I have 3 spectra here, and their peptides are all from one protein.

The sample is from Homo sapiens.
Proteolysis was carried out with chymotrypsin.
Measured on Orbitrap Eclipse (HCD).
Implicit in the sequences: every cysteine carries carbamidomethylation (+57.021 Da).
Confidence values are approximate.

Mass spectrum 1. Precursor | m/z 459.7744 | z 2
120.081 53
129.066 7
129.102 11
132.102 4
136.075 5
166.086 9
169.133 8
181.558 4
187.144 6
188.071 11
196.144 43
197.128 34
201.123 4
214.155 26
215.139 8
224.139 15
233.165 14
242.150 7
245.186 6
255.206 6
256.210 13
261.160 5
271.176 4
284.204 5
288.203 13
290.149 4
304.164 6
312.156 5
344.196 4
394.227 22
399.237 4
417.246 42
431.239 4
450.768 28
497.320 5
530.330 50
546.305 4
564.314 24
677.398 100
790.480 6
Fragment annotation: 132.102 [y1+ +L], 288.203 [y2+ +R], 417.246 [y3+ +E], 530.330 [y4+ +L], 677.398 [y5+ +F], 790.480 [y6+ +I], 242.150 [b2+ +QI], 394.227 [b6++], 271.176 [y2-NH3+], 399.237 [y3-H2O+], 224.139 [b2-H2O+], 214.155 [a2+], 450.768 [precursor-H2O++], 233.165 [int IF-CO], 261.160 [int IF], 546.305 [int FLER], 120.081 [imm F]
Candidate peptides:
  QIFLERL (0.99)

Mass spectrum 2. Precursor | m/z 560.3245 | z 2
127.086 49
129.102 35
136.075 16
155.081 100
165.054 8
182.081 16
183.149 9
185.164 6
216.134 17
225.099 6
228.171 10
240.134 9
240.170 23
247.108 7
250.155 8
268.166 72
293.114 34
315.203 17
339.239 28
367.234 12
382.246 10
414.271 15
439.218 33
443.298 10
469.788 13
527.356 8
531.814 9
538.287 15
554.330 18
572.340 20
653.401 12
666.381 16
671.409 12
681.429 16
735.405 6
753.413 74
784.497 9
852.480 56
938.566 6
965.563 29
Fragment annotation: 182.081 [y1+ +Y], 439.218 [y3+ +KE], 538.287 [y4+ +V], 666.381 [y5+ +K], 753.413 [y6+ +S], 852.480 [y7+ +V], 965.563 [y8+ +L], 531.814 [y9++ +P], 155.081 [b2+ +GP], 268.166 [b3+ +L], 367.234 [b4+ +V], 681.429 [b7+ +SKV], 938.566 [b9+ +KE], 469.788 [b9++], 293.114 [y2-H2O+], 735.405 [y6-H2O+], 250.155 [b3-H2O+], 127.086 [a2+], 240.170 [a3+], 339.239 [a4+], 216.134 [int SK], 228.171 [int KV], 315.203 [int VSK], 414.271 [int VSKV], 443.298 [int SKVK], 136.075 [imm Y]
Candidate peptides:
  GPLVSKVKEY (0.99)

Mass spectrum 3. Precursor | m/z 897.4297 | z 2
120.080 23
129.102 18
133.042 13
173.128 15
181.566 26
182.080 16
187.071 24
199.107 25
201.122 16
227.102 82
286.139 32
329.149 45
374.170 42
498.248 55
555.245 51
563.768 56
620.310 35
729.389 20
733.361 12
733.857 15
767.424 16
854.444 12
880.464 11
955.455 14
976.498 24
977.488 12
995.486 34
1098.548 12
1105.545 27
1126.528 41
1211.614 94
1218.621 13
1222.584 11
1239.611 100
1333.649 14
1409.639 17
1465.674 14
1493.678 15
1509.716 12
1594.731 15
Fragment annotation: 182.080 [y1+ +Y], 329.149 [y2+ +F], 555.245 [y4+ +PE], 1409.639 [y11+], 187.071 [b2+ +DA], 286.139 [b3+ +V], 729.389 [b7+], 995.486 [b9+ +HE], 498.248 [b9++], 1126.528 [b10+ +M], 563.768 [b10++], 1239.611 [b11+ +L], 620.310 [b11++], 733.361 [b13++ +PE], 1222.584 [b11-NH3+], 1211.614 [a11+], 199.107 [int PE-CO], 227.102 [int PE], 374.170 [int EML], 120.080 [imm F], 733.857 [b13++ iso1]
Candidate peptides:
  DAVVSTRHEMLPEFY (0.99)

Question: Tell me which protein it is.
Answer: Cullin-associated NEDD8-dissociated protein 1 (CAND1, Q86VP6).

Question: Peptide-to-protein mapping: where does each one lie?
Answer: GPLVSKVKEY (73-82), DAVVSTRHEMLPEFY (358-372), QIFLERL (613-619).

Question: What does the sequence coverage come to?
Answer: The sequence coverage is 32 of 1230 residues, equal to 3%.